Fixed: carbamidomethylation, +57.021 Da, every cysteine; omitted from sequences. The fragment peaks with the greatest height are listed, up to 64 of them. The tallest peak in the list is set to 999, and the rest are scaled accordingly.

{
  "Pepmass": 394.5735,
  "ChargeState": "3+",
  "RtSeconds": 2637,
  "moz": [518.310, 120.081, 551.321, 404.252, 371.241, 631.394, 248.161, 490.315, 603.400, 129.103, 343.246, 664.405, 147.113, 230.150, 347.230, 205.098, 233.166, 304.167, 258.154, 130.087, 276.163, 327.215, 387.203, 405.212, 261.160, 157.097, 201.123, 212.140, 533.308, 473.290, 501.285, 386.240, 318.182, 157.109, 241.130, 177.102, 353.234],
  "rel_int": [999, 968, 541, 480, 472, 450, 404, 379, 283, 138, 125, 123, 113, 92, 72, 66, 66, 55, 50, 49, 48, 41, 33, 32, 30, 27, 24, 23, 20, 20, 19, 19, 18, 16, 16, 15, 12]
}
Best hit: RTLFLFGVTK (confidence 50%); alternatively RTLFIFGVTK (confidence 50%)
Mass alone cannot separate the I and L versions.
Ion assignments (first sequence): Imm-F (120.081), y_1-H2O (129.103), y_1-NH3 (130.087), y_1 (147.113), int(GV) (157.097), int(FG-CO) (177.102), int(VT) (201.123), int(FG) (205.098), y_2-H2O (230.150), int(LF-CO) (233.166), b_2-NH3 (241.130), y_2 (248.161), b_2 (258.154), int(LF) (261.160), y_5++ (276.163), int(FGV) (304.167), int(LFG) (318.182), a_3 (343.246), y_3 (347.230), b_3-H2O (353.234), b_3 (371.241), y_4-H2O (386.240), y_4 (404.252), int(FGVT) (405.212), a_4 (490.315), b_4-NH3 (501.285), b_4 (518.310), y_5-H2O (533.308), y_5 (551.321), a_5 (603.400), b_5 (631.394), y_6 (664.405)

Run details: Derived from Homo sapiens. The fragmentation method was HCD.